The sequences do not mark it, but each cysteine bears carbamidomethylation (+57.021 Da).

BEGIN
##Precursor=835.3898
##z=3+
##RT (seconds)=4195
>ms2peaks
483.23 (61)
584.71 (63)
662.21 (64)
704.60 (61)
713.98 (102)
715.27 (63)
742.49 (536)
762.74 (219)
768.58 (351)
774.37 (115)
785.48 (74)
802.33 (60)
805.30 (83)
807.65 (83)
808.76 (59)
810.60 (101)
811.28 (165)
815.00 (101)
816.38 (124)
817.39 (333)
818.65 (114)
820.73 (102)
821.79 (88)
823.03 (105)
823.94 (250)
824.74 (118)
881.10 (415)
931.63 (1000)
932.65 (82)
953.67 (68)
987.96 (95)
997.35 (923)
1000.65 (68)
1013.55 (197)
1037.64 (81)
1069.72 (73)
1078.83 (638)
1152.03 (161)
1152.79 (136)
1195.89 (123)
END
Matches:
1. ISFYMTNYGEEGTHVGSAAALER as its M+1 isotope, likely
2. ISFYMTN(+0.98)YGEEGTHVGSAAALER, unlikely
Deamidation and a 13C precursor both add about 1 Da.
Organism: Mus musculus
Observed mass: 2503.148 Da (M+1 peak)
Explained peaks, taking the likeliest candidate:
y(18) 2+ 931.63
y(19) 2+ 997.35
y(20) 2+ 1078.83
y(15) 2+ 742.49
y(17) 2+ 881.10
y(21) 3+ 768.58
y(16) 2+ 823.94
y(21) 2+ 1152.03
y(22) 2+ 1195.89
y(8) 774.37
y(14) 2+ 713.98
y(16)-H2O 2+ 815.00
y(19)-H2O 2+ 987.96
y(20)-H2O 2+ 1069.72
a(6) 715.27
y(12) 2+ 584.71
a(4) 483.23

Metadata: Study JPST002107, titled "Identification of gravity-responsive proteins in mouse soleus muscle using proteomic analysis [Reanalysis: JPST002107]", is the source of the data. Taxon: Mus musculus. Enzymatic digestion was performed using trypsin. Fragmentation by CID; spectra measured on LTQ Orbitrap Elite. Fragment m/z values are accurate only to about 0.5.